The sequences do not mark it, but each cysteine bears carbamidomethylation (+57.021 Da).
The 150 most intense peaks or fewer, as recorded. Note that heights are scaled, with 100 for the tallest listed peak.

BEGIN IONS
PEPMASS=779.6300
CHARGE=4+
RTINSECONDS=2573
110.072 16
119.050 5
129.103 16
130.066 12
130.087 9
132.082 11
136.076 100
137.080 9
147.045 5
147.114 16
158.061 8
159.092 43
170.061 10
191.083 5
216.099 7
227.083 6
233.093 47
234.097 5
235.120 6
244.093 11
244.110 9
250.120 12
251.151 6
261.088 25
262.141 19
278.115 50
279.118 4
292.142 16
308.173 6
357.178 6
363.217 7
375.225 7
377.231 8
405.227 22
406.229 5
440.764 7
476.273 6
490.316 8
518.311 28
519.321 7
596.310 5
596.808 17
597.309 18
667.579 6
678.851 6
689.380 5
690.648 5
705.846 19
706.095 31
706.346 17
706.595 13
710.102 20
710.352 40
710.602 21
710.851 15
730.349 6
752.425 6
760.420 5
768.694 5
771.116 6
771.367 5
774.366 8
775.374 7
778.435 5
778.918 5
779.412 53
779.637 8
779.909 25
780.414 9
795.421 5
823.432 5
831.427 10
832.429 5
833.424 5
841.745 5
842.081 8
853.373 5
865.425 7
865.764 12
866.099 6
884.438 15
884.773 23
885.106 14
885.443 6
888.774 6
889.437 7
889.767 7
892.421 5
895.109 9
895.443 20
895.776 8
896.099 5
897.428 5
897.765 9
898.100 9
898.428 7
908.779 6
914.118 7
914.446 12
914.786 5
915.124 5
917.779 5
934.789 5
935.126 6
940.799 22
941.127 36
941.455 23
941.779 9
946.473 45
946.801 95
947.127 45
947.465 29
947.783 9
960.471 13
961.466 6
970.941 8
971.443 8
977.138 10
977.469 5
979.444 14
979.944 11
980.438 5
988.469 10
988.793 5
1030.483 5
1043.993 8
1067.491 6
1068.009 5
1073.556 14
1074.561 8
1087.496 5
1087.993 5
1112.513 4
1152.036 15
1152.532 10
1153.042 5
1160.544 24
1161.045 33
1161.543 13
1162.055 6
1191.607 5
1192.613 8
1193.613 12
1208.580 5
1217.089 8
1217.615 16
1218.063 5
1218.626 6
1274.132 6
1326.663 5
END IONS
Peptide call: YNPGHLLPHKWENCMTIDKLSWGYR
Probability correct: 90%
Modifications: only the fixed ones; Molecular formula: C142H207N39O37S2; Precursor error: -1.5 ppm; Intensity explained: 35%; Cleavages seen: 6 of 24; Protein: Plasma alpha-L-fucosidase (FUCA2, Q9BTY2); Location: 281-305; Taxon: Homo sapiens; Neutral mass: 3114.491 Da
What each peak is:
136.076: Y immonium
946.801: y23+++
278.115: b2
947.127: y23+++ iso1
159.092: W immonium
710.352: y23++++
947.465: y23+++ iso2
261.088: b2-NH3
405.227: int(PGHL)
710.602: y23++++ iso1
895.443: y21+++
292.142: int(PGH)
110.072: H immonium
1152.036: y18-H2O++
710.851: y23++++ iso2
250.120: a2
1152.532: y18-H2O++ iso1
137.080: Y immonium iso1
971.443: y15-H2O++ iso1
895.776: y21+++ iso1
774.366: y18+++
1043.993: y16++
970.941: y15-H2O++
1274.132: y20++
308.173: int(GHL)
1153.042: y18-H2O++ iso2
406.229: int(PGHL) iso1
1208.580: y19-H2O++
795.421: b7
1326.663: b11-NH3
1112.513: y17++
279.118: b2 iso1

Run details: Taxonomy: Homo sapiens. Proteolysis: trypsin. Precursor fragmentation: HCD.